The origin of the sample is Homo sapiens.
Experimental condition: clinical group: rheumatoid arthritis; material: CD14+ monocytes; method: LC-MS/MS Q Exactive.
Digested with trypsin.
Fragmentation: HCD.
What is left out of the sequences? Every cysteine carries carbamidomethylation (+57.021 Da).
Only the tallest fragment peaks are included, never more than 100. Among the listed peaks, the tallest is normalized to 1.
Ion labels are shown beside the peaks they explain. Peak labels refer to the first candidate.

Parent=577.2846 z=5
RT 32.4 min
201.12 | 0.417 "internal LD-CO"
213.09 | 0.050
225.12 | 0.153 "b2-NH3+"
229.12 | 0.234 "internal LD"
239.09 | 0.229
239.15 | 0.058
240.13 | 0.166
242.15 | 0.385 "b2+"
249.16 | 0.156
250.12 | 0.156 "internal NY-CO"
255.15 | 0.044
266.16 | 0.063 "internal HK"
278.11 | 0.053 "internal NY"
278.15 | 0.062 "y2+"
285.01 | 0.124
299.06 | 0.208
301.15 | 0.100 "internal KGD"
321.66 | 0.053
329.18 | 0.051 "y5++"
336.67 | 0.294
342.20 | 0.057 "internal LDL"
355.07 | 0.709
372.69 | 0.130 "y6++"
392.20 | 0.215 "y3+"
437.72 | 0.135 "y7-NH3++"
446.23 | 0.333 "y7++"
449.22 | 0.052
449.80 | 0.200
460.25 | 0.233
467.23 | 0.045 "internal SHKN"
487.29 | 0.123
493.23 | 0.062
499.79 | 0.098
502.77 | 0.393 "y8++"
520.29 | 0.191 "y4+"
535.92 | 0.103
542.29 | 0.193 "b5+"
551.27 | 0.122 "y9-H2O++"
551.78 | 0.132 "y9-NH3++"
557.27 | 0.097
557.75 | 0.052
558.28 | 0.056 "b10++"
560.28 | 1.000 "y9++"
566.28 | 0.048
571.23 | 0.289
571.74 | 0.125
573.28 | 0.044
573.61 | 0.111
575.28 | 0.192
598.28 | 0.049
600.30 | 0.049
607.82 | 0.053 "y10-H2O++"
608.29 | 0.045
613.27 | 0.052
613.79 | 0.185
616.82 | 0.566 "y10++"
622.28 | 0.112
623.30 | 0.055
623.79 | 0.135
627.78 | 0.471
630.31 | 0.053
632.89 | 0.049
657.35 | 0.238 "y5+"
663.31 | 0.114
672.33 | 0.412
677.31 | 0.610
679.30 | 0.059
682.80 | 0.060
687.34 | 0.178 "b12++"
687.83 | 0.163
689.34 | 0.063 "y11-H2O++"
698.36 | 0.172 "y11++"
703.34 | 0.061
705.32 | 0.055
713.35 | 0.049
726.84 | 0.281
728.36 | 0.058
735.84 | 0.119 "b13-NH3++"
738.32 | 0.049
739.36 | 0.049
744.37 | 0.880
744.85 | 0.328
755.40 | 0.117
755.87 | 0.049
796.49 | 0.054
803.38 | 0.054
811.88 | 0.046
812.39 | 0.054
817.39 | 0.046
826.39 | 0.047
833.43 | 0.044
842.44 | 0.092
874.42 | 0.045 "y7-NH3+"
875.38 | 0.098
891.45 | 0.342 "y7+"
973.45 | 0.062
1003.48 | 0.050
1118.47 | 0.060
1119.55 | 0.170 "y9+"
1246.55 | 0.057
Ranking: {"IQKGDSKKDDEENYLDLFSHKNMK": "secure, 99%"}
Calculated monoisotopic mass: 2881.3916 Da
Intensity explained: 42%
From protein: KH domain-containing, RNA-binding, signal transduction-associated protein 1 (KHDRBS1, Q07666)
Organism: Homo sapiens
Neutral mass: 2881.387 Da